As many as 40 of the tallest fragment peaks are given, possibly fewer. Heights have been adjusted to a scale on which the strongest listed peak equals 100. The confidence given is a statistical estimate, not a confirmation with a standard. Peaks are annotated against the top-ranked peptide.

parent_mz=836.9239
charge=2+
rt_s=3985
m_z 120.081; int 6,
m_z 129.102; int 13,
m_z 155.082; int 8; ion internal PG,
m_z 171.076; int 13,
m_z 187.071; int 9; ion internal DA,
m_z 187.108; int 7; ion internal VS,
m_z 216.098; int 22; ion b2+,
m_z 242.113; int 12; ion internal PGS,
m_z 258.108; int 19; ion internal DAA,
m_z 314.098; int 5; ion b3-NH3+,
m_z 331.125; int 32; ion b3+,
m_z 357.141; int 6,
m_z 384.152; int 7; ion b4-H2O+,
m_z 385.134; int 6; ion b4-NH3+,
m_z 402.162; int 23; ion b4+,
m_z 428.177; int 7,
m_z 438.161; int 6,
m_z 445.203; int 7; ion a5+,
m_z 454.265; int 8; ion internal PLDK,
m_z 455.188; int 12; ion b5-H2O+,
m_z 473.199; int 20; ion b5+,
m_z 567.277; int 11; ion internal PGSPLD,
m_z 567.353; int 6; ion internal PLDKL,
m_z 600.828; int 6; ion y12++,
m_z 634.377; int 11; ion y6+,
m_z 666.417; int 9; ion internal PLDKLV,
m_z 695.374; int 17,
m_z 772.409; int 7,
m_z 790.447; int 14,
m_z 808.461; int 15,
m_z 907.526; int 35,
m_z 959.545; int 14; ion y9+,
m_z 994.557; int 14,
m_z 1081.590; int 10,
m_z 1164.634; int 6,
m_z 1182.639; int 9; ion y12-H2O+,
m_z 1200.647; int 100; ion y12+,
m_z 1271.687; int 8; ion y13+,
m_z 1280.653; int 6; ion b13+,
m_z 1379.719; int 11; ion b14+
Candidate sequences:
1) SQDAAPGSPLDKLVSST (confidence 99%)
Modifications: none | Calculated mass: 1671.8315 Da | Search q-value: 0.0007 | Organism: Homo sapiens | Precursor neutral mass: 1671.833 Da | Order taken from the database: S1-Q2, P6-S8, P9-D11, K12-L13, S15-T17

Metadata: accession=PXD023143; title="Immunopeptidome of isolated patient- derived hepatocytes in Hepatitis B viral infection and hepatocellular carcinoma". Origin (species): Homo sapiens. Enzyme field: none; sample not digested. MS/MS on Orbitrap Fusion Lumos, fragmentation by HCD.